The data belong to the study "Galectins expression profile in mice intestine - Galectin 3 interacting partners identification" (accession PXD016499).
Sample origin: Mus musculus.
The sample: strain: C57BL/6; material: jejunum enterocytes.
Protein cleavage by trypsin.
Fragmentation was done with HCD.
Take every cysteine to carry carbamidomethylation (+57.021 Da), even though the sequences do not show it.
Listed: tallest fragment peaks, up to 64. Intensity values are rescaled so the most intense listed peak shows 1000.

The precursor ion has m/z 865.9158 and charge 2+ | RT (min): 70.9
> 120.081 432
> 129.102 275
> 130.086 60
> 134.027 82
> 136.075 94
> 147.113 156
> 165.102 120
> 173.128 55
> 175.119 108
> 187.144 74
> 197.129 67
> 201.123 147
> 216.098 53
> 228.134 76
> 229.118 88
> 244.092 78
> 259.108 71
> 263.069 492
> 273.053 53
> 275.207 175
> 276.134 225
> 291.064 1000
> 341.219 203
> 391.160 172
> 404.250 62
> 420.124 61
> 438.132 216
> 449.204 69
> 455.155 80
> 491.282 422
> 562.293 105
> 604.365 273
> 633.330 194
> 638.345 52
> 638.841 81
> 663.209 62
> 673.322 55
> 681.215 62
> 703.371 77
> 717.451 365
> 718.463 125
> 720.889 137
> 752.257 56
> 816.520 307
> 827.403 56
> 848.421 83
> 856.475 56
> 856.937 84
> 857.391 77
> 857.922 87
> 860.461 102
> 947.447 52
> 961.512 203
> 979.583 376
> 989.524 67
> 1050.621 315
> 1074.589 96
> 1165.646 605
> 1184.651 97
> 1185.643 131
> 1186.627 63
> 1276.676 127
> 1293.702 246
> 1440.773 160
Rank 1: not identified